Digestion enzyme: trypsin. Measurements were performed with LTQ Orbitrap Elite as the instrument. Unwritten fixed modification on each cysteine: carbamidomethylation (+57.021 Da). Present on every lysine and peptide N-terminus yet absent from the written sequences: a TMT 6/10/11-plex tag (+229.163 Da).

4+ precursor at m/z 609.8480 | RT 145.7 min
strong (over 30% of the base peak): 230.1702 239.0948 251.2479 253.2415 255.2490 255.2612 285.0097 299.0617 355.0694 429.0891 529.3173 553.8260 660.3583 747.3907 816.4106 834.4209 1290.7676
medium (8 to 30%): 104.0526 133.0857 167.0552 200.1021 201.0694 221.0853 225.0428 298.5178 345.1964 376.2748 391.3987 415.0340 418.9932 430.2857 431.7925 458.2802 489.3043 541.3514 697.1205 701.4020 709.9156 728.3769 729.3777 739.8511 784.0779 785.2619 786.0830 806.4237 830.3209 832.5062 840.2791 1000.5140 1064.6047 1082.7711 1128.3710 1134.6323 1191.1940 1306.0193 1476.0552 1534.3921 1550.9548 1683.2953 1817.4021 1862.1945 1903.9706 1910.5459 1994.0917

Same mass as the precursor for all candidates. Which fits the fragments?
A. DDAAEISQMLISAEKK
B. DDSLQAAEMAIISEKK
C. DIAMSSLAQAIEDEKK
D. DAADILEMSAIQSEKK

Which one? C, DIAMSSLAQAIEDEKK. b and y ions matched: 3 for A, 3 for B, 12 for C and 3 for D.

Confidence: almost certain, 99%
Peaks accounted for: 104.0526 (M immonium); 230.1702 (tag ion); 345.1964 (b1+); 376.2748 (y1+); 430.2857 (a2+); 431.7925 (y3++); 458.2802 (b2+); 489.3043 (y4++); 529.3173 (b3+); 553.8260 (y5++); 660.3583 (b4+); 701.4020 (y8-NH3++); 709.9156 (y8++); 729.3777 (b5-H2O+); 747.3907 (b5+); 806.4237 (a6+); 816.4106 (b6-H2O+); 834.4209 (b6+); 1290.7676 (y7+)